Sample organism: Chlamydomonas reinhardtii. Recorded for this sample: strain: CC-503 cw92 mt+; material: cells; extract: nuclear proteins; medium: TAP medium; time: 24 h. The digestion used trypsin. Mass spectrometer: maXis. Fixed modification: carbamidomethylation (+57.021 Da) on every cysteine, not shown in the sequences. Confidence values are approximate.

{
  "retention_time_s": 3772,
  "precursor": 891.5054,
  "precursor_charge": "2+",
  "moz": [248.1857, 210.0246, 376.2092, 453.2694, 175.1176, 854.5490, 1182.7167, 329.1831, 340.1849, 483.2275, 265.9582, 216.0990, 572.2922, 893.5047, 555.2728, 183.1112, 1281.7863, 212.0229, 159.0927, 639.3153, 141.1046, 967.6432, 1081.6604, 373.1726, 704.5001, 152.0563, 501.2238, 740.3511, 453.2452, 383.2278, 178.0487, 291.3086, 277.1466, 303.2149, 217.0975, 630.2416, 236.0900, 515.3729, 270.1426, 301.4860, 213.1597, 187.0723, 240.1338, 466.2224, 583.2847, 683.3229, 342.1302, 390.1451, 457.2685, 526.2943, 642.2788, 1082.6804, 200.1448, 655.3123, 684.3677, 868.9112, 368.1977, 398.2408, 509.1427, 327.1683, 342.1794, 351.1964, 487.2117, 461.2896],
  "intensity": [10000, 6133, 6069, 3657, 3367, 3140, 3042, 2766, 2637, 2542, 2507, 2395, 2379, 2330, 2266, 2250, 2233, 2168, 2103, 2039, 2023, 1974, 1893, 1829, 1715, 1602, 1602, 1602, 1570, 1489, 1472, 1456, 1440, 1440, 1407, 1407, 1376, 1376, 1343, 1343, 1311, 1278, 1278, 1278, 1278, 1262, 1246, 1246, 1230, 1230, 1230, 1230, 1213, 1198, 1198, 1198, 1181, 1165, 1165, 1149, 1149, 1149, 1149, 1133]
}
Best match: TGGLGDVTGGLPIELVKR 0.99
Modifications: none
Theoretical neutral mass: 1781.0047 Da
Precursor error: -4.7 ppm
Share of listed intensity explained: 32%
Backbone bonds with an ion: 10 of 17
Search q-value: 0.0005
Order not shown by the fragments: T1-G3, G5-D6, P12-E14, L15-V16
Fragment annotation: {"175.1176": "y(1)", "216.0990": "b(3)", "303.2149": "y(2)", "329.1831": "b(4)", "340.1849": "internal-PIE", "368.1977": "b(5)-18", "373.1726": "internal-GDVT", "453.2694": "internal-LPIE", "483.2275": "b(6)-18", "501.2238": "b(6)", "515.3729": "y(4)", "683.3229": "b(8)-18", "740.3511": "b(9)-18", "854.5490": "y(7)", "967.6432": "y(8)", "1081.6604": "y(10)", "1182.7167": "y(11)", "1281.7863": "y(12)"}